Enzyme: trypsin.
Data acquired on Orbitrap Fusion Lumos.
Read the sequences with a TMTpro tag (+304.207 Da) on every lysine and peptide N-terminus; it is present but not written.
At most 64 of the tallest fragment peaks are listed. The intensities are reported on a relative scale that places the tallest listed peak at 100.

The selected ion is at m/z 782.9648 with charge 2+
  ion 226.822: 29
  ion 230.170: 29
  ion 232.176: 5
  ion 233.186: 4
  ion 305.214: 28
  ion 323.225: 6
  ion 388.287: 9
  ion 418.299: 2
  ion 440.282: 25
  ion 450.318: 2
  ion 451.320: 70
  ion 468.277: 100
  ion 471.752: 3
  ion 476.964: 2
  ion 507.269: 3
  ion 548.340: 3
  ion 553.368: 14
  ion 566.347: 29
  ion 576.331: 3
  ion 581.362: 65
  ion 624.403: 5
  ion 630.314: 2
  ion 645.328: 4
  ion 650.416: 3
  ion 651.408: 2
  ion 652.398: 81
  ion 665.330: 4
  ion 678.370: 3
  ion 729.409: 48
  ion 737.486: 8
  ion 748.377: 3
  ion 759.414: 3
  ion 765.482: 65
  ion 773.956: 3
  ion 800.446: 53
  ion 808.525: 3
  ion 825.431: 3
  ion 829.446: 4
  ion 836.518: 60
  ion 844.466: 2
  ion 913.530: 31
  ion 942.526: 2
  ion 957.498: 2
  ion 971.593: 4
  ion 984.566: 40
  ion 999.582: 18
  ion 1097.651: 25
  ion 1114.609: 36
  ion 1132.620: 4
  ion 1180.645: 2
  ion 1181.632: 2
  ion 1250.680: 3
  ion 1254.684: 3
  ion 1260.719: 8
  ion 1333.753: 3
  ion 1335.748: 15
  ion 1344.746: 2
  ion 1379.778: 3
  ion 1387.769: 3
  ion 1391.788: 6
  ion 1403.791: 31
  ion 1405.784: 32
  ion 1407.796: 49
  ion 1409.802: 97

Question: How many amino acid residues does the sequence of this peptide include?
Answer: Length: 8 residues.

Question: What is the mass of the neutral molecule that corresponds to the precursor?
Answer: Take the m/z, subtract 1.00728, multiply what remains by 2, and you get 1563.915 Da.

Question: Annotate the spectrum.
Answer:
y(1): 451.32
y(2): 566.35
y(3): 729.41
y(4): 800.45
y(5): 913.53
y(6): 984.57
y(7): 1097.65
b(1): 468.28
b(2): 581.36
b(3): 652.40
b(4): 765.48
b(5): 836.52
b(6): 999.58
b(7): 1114.61
y(2)-H2O: 548.34
a(1): 440.28
a(2): 553.37
a(3): 624.40
a(4): 737.49
a(5): 808.53
a(6): 971.59
prec-H2O++: 773.96
whole tag: 305.21

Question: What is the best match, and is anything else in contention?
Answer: YIALAYDK - 0.99